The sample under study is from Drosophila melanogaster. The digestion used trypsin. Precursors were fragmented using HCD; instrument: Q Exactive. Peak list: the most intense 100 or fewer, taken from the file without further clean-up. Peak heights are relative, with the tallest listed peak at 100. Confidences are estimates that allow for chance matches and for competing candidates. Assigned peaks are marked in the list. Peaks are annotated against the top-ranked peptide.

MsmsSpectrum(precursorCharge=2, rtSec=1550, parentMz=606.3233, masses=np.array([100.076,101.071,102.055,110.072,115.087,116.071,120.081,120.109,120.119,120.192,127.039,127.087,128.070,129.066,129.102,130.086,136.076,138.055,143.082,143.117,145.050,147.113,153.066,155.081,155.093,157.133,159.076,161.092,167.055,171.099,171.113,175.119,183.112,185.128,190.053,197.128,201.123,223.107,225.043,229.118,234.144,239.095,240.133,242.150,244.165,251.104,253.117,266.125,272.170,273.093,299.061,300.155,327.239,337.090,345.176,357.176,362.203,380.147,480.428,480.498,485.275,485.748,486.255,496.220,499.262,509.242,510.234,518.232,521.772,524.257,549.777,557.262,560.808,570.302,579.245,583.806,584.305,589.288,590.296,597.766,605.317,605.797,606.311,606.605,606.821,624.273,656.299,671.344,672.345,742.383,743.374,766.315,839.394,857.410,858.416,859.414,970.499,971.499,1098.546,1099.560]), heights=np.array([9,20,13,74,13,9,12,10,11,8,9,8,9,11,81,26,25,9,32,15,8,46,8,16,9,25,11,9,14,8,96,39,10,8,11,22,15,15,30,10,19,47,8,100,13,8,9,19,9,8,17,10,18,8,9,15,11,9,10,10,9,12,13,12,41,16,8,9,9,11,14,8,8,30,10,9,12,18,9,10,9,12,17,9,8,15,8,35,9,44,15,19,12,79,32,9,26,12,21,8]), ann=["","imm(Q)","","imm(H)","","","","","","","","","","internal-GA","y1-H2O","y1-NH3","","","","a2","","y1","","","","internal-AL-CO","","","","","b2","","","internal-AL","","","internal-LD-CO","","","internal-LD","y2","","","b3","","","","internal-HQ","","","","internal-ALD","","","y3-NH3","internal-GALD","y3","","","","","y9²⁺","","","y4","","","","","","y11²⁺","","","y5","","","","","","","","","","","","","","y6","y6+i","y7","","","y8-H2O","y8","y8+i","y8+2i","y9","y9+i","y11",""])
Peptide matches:
1. LGALDATAHQSK (0.99)
Elemental formula: C51H86N16O18
Error: +1.2 ppm
Backbone bonds with an ion: 11 of 11
Residues whose order the peaks leave open: none